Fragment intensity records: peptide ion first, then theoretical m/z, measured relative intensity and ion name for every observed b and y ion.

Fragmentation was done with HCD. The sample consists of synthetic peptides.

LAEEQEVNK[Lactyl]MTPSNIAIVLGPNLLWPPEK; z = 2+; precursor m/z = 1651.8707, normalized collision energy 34
147.113: 0.02 <y1>
185.128: 0.04 <b2>
276.155: 0.03 <y2>
373.208: 0.19 <y3>
443.214: 0.03 <b4>
470.261: 1.00 <y4>
656.340: 0.11 <y5>
700.315: 0.06 <b6>
799.383: 0.05 <b7>
1093.604: 0.05 <y9>
1113.542: 0.09 <b9>
1150.625: 0.05 <y10>

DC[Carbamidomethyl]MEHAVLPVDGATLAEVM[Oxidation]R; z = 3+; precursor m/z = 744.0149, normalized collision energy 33
175.119: 0.47 <y1>
322.154: 0.09 <y2>
421.223: 0.23 <y3>
550.265: 0.33 <y4>
621.302: 1.00 <y5>
637.824: 0.05 <y12 2+>
734.387: 0.50 <y6>
835.434: 0.48 <y7>
906.471: 0.08 <y8>
963.493: 0.20 <y9>
1078.520: 0.35 <y10>
1177.588: 0.04 <y11>

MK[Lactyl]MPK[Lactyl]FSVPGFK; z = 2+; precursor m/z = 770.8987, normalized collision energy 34
147.113: 0.42 <y1>
294.181: 0.09 <y2>
332.164: 0.89 <b2>
351.203: 0.07 <y3>
448.255: 1.00 <y4>
463.204: 0.19 <b3>
539.800: 0.29 <y9 2+>
547.324: 0.06 <y5>
605.320: 0.04 <y10 2+>
634.356: 0.09 <y6>
705.378: 0.03 <y11 2+>
781.424: 0.16 <y7>
981.540: 0.09 <y8>
1078.593: 0.52 <y9>
1209.634: 0.21 <y10>
1394.685: 0.08 <b11>

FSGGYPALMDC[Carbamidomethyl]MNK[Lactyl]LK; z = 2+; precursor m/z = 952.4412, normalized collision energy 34
147.113: 0.49 <y1>
235.108: 0.50 <b2>
260.197: 0.38 <y2>
292.129: 0.25 <b3>
349.151: 1.00 <b4>
460.313: 0.63 <y3>
512.214: 0.27 <b5>
574.356: 0.75 <y4>
705.396: 0.55 <y5>

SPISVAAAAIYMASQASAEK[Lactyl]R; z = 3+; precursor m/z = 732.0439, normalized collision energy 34
175.119: 0.54 <y1>
185.092: 0.10 <b2>
298.176: 0.12 <b3>
367.196: 0.11 <y6 2+>
375.235: 0.31 <y2>
385.208: 0.08 <b4>
504.278: 0.19 <y3>
555.314: 0.06 <b6>
575.315: 0.18 <y4>
626.351: 0.06 <b7>
662.347: 1.00 <y5>
697.388: 0.22 <b8>
733.384: 0.86 <y6>
768.425: 0.68 <b9>
861.442: 0.32 <y7>
881.509: 0.47 <b10>
948.474: 0.71 <y8>
1019.512: 0.53 <y9>
1044.572: 0.17 <b11>
1150.552: 0.21 <y10>
1313.615: 0.16 <y11>

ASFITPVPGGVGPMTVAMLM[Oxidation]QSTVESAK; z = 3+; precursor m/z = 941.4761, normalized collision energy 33
147.113: 0.36 <y1>
159.076: 0.06 <b2>
218.150: 0.29 <y2>
305.182: 0.88 <y3>
306.145: 0.90 <b3>
361.190: 0.14 <y7 2+>
419.229: 0.43 <b4>
434.225: 0.80 <y4>
498.737: 0.08 <y9 2+>
520.277: 0.99 <b5>
533.293: 0.34 <y5>
555.279: 0.12 <y10 2+>
617.329: 0.18 <b6>
620.799: 0.04 <y11 2+>
634.341: 0.39 <y6>
716.398: 0.45 <b7>
721.373: 0.89 <y7>
813.451: 0.08 <b8>
849.431: 0.94 <y8>
870.422: 0.03 <y16 2+>
898.933: 0.07 <y17 2+>
927.493: 0.06 <b10>
996.467: 1.00 <y9>
1026.562: 0.18 <b11>
1054.015: 0.92 <y21 2+>
1083.583: 0.20 <b12>
1103.549: 0.04 <y22 2+>
1109.551: 0.67 <y10>
1152.076: 0.05 <y23 2+>
1240.591: 0.54 <y11>
1259.142: 0.04 <y25 2+>
1311.628: 0.90 <y12>
1410.697: 0.26 <y13>
1412.724: 0.13 <b15>
1511.744: 0.16 <y14>
1582.830: 0.08 <b17>
1739.838: 0.13 <y16>
1796.859: 0.16 <y17>

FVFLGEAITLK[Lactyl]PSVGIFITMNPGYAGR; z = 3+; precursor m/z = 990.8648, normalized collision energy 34
175.119: 0.80 <y1>
303.178: 0.99 <y3>
734.358: 0.32 <y7>
966.446: 0.39 <y9>
1079.530: 0.59 <y10>
1226.599: 1.00 <y11>
1339.683: 0.62 <y12>

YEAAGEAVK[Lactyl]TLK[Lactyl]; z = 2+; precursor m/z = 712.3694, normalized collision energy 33
219.134: 1.00 <y1>
293.113: 0.04 <b2>
332.218: 0.41 <y2>
433.266: 0.18 <y3>
633.382: 0.11 <y4>
692.289: 0.18 <b7>
791.357: 0.10 <b8>
1092.521: 0.05 <b10>

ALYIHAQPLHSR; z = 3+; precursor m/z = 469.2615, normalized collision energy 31
175.119: 0.22 <y1>
185.128: 0.66 <b2>
256.651: 0.01 <y4 2+>
262.151: 0.14 <y2>
299.671: 0.02 <b5 2+>
305.177: 0.07 <y5 2+>
335.190: 0.01 <b6 2+>
348.192: 0.07 <b3>
369.206: 0.02 <y6 2+>
399.210: 0.21 <y3>
404.725: 0.01 <y7 2+>
447.745: 0.05 <b8 2+>
461.276: 0.01 <b4>
473.254: 1.00 <y8 2+>
512.294: 0.13 <y4>
529.796: 0.23 <y9 2+>
598.335: 0.05 <b5>
609.347: 0.76 <y5>
611.328: 0.67 <y10 2+>
667.870: 0.12 <y11 2+>
669.372: 0.04 <b6>
737.405: 0.28 <y6>
797.430: 0.09 <b7>
808.442: 0.47 <y7>
945.501: 0.15 <y8>
1058.585: 0.01 <y9>

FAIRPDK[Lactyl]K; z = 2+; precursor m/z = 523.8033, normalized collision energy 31
147.113: 0.47 <y1>
219.113: 0.20 <b2>
244.653: 0.01 <b4 2+>
332.197: 0.01 <b3>
347.229: 0.91 <y2>
414.751: 0.07 <y6 2+>
450.269: 0.11 <y7 2+>
462.256: 0.05 <y3>
488.298: 0.17 <b4>
559.309: 0.11 <y4>
585.351: 0.01 <b5>
700.378: 1.00 <b6>
715.410: 0.17 <y5>
828.494: 0.17 <y6>
899.531: 0.14 <y7>
900.494: 0.26 <b7>

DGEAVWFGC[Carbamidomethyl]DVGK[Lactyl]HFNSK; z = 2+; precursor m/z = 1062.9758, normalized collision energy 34
147.113: 0.15 <y1>
173.056: 0.22 <b2>
302.098: 0.90 <b3>
348.188: 0.15 <y3>
373.135: 1.00 <b4>
472.204: 0.18 <b5>
495.256: 0.11 <y4>
632.315: 0.42 <y5>
658.283: 0.09 <b6>
832.431: 0.10 <y6>
889.453: 0.21 <y7>
988.521: 0.15 <y8>
1103.548: 0.08 <y9>
1320.600: 0.09 <y11>